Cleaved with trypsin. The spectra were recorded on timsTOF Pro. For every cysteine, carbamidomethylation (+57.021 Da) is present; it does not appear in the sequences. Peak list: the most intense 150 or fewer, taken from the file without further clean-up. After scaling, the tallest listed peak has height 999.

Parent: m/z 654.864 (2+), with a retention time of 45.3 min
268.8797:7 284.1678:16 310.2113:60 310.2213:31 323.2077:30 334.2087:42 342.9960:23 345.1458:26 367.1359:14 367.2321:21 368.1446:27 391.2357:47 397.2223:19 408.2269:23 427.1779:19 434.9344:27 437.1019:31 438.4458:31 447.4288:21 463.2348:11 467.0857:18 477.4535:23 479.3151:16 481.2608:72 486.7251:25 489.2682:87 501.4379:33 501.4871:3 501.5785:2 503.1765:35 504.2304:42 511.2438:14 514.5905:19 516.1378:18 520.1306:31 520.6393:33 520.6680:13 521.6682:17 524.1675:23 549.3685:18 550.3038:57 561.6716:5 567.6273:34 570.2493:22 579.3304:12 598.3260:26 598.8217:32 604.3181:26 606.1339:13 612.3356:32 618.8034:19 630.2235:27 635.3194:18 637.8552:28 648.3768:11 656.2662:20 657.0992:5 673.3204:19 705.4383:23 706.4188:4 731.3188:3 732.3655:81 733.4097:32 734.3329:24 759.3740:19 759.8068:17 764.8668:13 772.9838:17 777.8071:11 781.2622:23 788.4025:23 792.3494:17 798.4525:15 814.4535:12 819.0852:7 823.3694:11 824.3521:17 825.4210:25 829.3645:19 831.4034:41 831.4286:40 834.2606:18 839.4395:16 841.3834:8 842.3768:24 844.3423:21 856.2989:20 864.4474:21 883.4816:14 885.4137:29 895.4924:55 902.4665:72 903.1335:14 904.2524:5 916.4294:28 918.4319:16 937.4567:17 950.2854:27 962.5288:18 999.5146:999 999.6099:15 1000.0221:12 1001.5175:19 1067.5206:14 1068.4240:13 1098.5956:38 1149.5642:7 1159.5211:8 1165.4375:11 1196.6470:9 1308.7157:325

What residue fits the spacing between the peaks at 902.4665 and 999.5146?
Peak-to-peak difference 97.0481; matches proline (P), residue mass 97.0528.

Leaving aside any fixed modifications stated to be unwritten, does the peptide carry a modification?
No, none.

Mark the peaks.
489.2682 y4, 732.3655 y6, 831.4286 y7, 902.4665 y8, 999.5146 y9, 1098.5956 y10, 598.3260 y11++, 310.2113 b3, 705.4383 b7, 1308.7157 precursor, 367.2321 int. VPAV

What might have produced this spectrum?
LPVPAVQDTVNR
Certainty: 0.99

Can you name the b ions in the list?
b3 and b7.

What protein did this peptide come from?
Carnitine O-palmitoyltransferase 1, muscle isoform (CPT1A, A0A3Q1M507), residues 174 to 185.

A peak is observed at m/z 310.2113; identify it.
m/z 310.2113 is identified as b3, representing the first 3 residues (LPV), charge 1+.

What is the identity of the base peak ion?
Ion: y9. m/z: 999.5146. Corresponds to the last 9 residues (PAVQDTVNR), charge 1+.